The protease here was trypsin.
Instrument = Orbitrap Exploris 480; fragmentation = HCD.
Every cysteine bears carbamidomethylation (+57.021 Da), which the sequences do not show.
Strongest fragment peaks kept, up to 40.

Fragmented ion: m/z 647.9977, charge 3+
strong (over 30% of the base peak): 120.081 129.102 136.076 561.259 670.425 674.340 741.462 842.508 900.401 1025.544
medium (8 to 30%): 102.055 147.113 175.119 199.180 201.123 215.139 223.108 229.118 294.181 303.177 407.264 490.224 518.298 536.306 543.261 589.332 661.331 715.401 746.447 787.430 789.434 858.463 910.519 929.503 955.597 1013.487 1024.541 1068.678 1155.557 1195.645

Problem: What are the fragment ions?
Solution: 561.259 [y5]; 1025.544 [y10-NH3]; 900.401 [b8]; 674.340 [y6]; 858.463 [y8]; 1155.557 [b11]; 787.430 [y7]; 929.503 [y9]; 490.224 [y4]; 175.119 [y1]; 102.055 [Imm-E]; 1013.487 [b9]

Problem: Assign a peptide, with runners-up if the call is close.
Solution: RAGEEEIDIAALIAEEGR, 0.99

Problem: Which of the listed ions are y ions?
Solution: y1, y4, y5, y6, y7, y8 and y9.

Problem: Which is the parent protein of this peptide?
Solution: Peptidyl-dipeptidase (dcp, Q1MAP5, Rhizobium johnstonii), residues 314 to 331; number of other genes with the same peptide: 7.

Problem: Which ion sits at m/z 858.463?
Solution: m/z 858.463 is due to y8, that is, the last 8 residues (ALIAEEGR), charge 1+.

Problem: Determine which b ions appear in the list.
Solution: b8, b9 and b11.